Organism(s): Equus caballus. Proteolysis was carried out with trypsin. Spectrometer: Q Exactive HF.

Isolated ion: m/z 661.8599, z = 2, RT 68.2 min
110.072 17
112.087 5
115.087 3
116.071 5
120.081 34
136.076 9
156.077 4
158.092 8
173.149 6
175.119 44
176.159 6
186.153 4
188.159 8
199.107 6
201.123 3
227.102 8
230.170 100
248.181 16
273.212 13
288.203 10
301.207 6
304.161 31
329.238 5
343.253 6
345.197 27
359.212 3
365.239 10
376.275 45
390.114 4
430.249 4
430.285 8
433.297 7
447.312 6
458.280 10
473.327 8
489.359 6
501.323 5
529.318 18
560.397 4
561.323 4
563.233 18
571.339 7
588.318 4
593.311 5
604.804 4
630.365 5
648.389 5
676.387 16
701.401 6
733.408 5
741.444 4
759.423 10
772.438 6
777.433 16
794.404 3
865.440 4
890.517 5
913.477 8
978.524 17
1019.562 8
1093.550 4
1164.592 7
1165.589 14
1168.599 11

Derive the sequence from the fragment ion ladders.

Since the precursor at m/z 661.8599 has charge 2+, its neutral mass is 1321.705 Da.

Here is the y series, read from the C-terminus and starting from water plus a proton (19.018):
y1 175.119: +156.101 = R
y2 304.161: +129.042 = E
y(n) 794.404: +490.243 = a gap that this step does not resolve
y(n) 865.440: +71.036 = A
y(n) 978.524: +113.084 = L/I
From the last y ion to the intact peptide (MH+): 344.19 = D with the terminal +229.16

Start at 1.007 (a proton) and follow the b series from the N-terminus:
b1 345.197: +344.190 = D with the terminal +229.16
b2 458.280: +113.083 = L/I
b3 529.318: +71.038 = A
b4 676.387: +147.069 = F
b5 777.433: +101.046 = T
b6 890.517: +113.084 = L/I
b7 1019.562: +129.045 = E
MH+ minus water minus the last b ion: 285.14 = a gap that may be E + R, or V + W (this step gives no order)

Match: (tmt)-DLAFTLEER, calculated mass 1321.708 Da. The steps do not tell L from I, so the letters chosen there are not shown by the ladders.

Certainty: 99%
Labelled peaks: 112.087 = immonium R-17; 120.081 = immonium F; 158.092 = y1-17; 175.119 = y1; 230.170 = intact tag; 304.161 = y2; 345.197 = b1; 430.285 = a2; 458.280 = b2; 501.323 = a3; 529.318 = b3; 648.389 = a4; 676.387 = b4; 759.423 = b5-18; 777.433 = b5; 794.404 = y6; 865.440 = y7; 890.517 = b6; 978.524 = y8; 1019.562 = b7